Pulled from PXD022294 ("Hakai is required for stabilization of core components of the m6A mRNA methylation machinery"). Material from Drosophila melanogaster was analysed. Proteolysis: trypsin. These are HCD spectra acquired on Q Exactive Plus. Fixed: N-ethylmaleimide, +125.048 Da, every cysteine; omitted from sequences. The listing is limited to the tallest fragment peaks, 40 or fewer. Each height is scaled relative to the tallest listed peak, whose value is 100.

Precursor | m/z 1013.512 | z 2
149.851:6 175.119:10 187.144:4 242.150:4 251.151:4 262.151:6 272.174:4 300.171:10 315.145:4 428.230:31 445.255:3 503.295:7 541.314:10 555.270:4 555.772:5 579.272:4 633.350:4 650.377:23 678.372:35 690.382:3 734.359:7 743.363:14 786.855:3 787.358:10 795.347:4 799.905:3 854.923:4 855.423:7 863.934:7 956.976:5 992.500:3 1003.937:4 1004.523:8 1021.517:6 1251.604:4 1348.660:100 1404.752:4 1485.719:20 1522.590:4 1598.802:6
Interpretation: LWQLHPTELLSETSESR (confidence 0.99)
Modified residues: none; Chemical formula: C89H140N24O30; Calculated monoisotopic mass: 2025.0167 Da; Bonds covered: 11 of 16; Precursor neutral mass: 2025.009 Da
What each peak is: y1 at 175.119; int. QL at 242.150; int. LH at 251.151; y2 at 262.151; a2 at 272.174; b2 at 300.171; int. WQ at 315.145; b3 at 428.230; b4 at 541.314; y5 at 579.272; a5 at 650.377; b5 at 678.372; y13-H2O++ at 734.359; y13++ at 743.363; y7 at 795.347; y14++ at 799.905; y15-H2O++ at 854.923; y15-NH3++ at 855.423; y15++ at 863.934; y16++ at 956.976; y9 at 1021.517; y11 at 1251.604; y12 at 1348.660; y13 at 1485.719; y14 at 1598.802